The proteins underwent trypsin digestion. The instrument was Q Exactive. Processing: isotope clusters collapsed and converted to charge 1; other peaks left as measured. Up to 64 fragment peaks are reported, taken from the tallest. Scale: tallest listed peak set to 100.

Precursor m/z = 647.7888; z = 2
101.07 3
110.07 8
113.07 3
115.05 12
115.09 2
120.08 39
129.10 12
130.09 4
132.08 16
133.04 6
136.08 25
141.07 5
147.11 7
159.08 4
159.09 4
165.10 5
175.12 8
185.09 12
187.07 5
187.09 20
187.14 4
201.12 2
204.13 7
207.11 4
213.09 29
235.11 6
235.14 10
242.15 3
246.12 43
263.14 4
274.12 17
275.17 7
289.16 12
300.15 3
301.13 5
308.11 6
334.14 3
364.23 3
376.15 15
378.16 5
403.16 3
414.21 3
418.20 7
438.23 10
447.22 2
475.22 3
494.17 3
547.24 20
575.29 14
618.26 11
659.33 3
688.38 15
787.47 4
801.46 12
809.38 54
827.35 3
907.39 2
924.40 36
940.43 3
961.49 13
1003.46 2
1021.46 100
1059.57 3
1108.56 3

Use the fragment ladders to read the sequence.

Precursor record: m/z 647.7888 | charge 2+ | neutral mass 1293.563 Da.

y ions, from the C-terminus, starting at water plus a proton (19.018):
y1 175.12: +156.10 = R
y2 289.16: +114.04 = N
y3 418.20: +129.04 = E
y4 547.24: +129.04 = E
y6 809.38: +262.14 = a gap that fits V + Y (order open)
y7 924.40: +115.02 = D
y8 1021.46: +97.06 = P
Gap from the last y ion to MH+: 273.11 = a gap that fits C(+57.02) + L/I, or S + W (order open)

Combined: {273.11}PD{262.14}EENR. These steps give only the mass of each gap.

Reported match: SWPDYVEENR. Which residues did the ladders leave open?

The gap of 273.11 is SW, calculated 273.111.
The gap of 262.14 is YV, calculated 262.132.
Peptide mass: 1293.563 Da (calculated).

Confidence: 99%
Fragment ions:
y1	175.12
y2	289.16
y3	418.20
y4	547.24
y6	809.38
y7	924.40
y8	1021.46
b2	274.12
y7-NH3	907.39
a2	246.12
internal-PD-CO	185.09
internal-PD	213.09
internal-YV-CO	235.14
internal-YV	263.14
internal-PDY	376.15
internal-DYV	378.16
internal-PDYV	475.22
imm Y	136.08
imm W	159.09